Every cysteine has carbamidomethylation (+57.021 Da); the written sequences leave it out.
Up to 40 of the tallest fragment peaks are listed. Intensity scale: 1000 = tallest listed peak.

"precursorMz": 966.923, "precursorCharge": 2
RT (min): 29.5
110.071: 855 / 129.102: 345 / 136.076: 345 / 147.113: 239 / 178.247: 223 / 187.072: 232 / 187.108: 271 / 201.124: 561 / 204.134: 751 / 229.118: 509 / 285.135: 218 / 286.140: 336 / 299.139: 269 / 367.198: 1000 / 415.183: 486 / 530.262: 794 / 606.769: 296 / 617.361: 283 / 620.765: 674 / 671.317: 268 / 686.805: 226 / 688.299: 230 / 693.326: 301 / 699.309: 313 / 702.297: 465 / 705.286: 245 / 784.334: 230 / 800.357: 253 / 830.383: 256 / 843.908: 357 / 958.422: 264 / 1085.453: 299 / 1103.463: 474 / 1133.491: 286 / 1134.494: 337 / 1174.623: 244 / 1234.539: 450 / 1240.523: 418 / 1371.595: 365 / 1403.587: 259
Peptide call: DLGEFHTSSEHYYYGK - 99%
Molecular formula: C88H117N21O29 | Theoretical neutral mass: 1931.8326 Da | Measured neutral mass: 1931.831 Da
Marked peaks:
367.198	y3
110.071	imm(H)
530.262	y4
204.134	y2
620.765	b11(2+)
201.124	a2
229.118	b2
415.183	b4
1103.463	b10
702.297	b12(2+)
1234.539	y10
1240.523	b11
1371.595	y11
129.102	y1-18
136.076	imm(Y)
1134.494	y9 13C
286.140	b3
699.309	b6
693.326	y5
1085.453	b10-18
1133.491	y9
187.108	y2-17
671.317	a6
1403.587	b12
830.383	y6
800.357	b7
147.113	y1
187.072	internal GE
285.135	internal FH

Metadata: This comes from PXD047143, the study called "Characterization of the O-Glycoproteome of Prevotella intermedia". The sample comes from Prevotella intermedia ATCC 25611 = DSM 20706. Conditions of this sample: strain: ATCC 25611. The digest was prepared with trypsin. Source instrument: Orbitrap Fusion Lumos.